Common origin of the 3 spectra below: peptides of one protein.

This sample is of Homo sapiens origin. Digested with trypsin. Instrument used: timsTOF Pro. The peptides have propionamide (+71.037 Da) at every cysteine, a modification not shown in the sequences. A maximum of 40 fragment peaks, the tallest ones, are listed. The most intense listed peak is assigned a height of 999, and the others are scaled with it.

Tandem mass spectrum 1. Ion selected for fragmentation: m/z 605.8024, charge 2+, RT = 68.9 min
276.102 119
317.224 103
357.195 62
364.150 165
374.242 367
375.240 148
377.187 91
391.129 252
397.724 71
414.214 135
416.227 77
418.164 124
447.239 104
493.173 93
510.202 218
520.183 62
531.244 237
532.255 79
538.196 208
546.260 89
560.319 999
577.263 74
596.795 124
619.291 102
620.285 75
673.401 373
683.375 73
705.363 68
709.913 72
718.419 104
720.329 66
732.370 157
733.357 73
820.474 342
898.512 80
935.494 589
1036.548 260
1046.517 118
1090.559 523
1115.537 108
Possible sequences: {"CTDFIWGIGK": "99%"}
Ion assignments:
- 374.242: y4
- 560.319: y5
- 673.401: y6
- 820.474: y7
- 935.494: y8
- 1036.548: y9
- 276.102: b2
- 391.129: b3
- 538.196: b4
- 520.183: b4-H2O
- 510.202: a4
- 596.795: precursor-H2O^2+
- 357.195: internal IWG
- 364.150: internal TDF
- 414.214: internal WGIG
- 447.239: internal FIW

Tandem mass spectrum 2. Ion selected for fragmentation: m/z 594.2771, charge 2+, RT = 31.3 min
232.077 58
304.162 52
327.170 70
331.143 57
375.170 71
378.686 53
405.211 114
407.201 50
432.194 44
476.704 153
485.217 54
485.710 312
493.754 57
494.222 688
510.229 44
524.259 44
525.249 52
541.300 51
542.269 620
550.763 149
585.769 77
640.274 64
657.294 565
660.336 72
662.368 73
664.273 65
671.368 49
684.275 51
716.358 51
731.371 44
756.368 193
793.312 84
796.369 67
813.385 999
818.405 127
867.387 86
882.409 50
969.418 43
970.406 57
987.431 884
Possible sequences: {"SLCGVDHTER": "99%"}
Ion assignments:
- 304.162: y2
- 405.211: y3
- 542.269: y4
- 657.294: y5
- 756.368: y6
- 378.686: y6^2+
- 813.385: y7
- 407.201: y7^2+
- 987.431: y8
- 494.222: y8^2+
- 550.763: y9^2+
- 375.170: b3
- 432.194: b4
- 524.259: y4-H2O
- 525.249: y4-NH3
- 640.274: y5-NH3
- 796.369: y7-NH3
- 969.418: y8-H2O
- 970.406: y8-NH3
- 485.217: y8-H2O^2+
- 485.710: y8-NH3^2+
- 585.769: precursor-NH3^2+
- 232.077: internal CG
- 331.143: internal CGV

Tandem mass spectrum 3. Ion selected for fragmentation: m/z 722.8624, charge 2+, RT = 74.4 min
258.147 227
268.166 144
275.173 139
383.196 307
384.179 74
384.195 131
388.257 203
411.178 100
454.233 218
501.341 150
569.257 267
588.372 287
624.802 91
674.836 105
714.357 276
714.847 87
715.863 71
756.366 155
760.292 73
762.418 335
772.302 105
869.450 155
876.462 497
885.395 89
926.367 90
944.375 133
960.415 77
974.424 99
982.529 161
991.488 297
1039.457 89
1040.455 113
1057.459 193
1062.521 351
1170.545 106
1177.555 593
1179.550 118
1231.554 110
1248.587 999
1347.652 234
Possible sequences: {"PVADADNCSLLQK": "99%"}
Ion assignments:
- 275.173: y2
- 388.257: y3
- 501.341: y4
- 588.372: y5
- 762.418: y6
- 876.462: y7
- 991.488: y8
- 1062.521: y9
- 1177.555: y10
- 1248.587: y11
- 624.802: y11^2+
- 1347.652: y12
- 268.166: b3
- 383.196: b4
- 454.233: b5
- 569.257: b6
- 944.375: b9
- 1057.459: b10
- 1170.545: b11
- 258.147: y2-NH3
- 1231.554: y11-NH3
- 926.367: b9-H2O
- 1039.457: b10-H2O
- 714.357: precursor-NH3^2+
- 1040.455: b10-H2O M+1

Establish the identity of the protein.
Protein kinase C gamma type (PRKCG, P05129).

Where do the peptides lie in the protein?
CTDFIWGIGK (52-61), SLCGVDHTER (148-157), PVADADNCSLLQK (289-301).

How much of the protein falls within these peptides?
They account for 33 of the protein's 697 residues (5%).